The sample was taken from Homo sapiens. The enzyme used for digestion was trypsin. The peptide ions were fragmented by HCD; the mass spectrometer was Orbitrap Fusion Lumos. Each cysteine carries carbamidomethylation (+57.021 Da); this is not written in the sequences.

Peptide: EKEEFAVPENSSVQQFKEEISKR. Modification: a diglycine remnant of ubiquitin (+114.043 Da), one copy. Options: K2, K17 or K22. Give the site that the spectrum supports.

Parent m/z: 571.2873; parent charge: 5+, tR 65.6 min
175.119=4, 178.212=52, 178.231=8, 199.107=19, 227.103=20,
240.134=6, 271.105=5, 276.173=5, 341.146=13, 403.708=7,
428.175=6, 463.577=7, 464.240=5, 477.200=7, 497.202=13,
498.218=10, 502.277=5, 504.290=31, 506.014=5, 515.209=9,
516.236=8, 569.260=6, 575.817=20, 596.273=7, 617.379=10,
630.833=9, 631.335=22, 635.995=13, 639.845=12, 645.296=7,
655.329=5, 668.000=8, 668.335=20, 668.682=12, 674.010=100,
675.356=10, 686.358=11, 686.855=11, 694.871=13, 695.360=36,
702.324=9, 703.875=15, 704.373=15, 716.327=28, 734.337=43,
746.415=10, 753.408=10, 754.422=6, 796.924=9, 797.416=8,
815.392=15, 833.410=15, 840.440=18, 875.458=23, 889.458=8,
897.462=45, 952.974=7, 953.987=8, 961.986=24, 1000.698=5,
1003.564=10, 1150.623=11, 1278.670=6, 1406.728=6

The assignment to K22 agrees with y(3) at 504.290, y(4) at 617.379 and y(6) at 875.458, while the assignment to K17 does not. Placement on K22 fits y(16)+++ at 674.010, b(6) at 734.337 and y(14)++ at 897.462; placement on K2 does not. site: K22 | peptide: EKEEFAVPENSSVQQFKEEISK(gg)R.

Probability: 0.99
What each peak is: y(1) at 175.119, internal PE-CO at 199.107, internal PE at 227.103, b(2)-H2O at 240.134, internal FK at 276.173, internal PEN at 341.146, internal PENS at 428.175, internal EEFA at 477.200, b(4)-H2O at 498.218, y(7)++ at 502.277, y(3) at 504.290, internal PENSS at 515.209, b(4) at 516.236, y(8)++ at 575.817, y(4) at 617.379, y(9)-H2O++ at 630.833, y(9)-NH3++ at 631.335, y(9)++ at 639.845, b(5)-H2O at 645.296, y(16)+++ at 674.010, y(10)-H2O++ at 694.871, y(10)-NH3++ at 695.360, y(10)++ at 703.875, y(10)++ M+1 at 704.373, b(6)-H2O at 716.327, b(6) at 734.337, y(5) at 746.415, y(11)++ at 753.408, y(12)++ at 796.924, b(7)-H2O at 815.392, b(7) at 833.410, y(13)++ at 840.440, y(6) at 875.458, y(14)++ at 897.462, y(15)-H2O++ at 952.974, y(15)++ at 961.986, y(7) at 1003.564, y(8) at 1150.623, y(9) at 1278.670, y(10) at 1406.728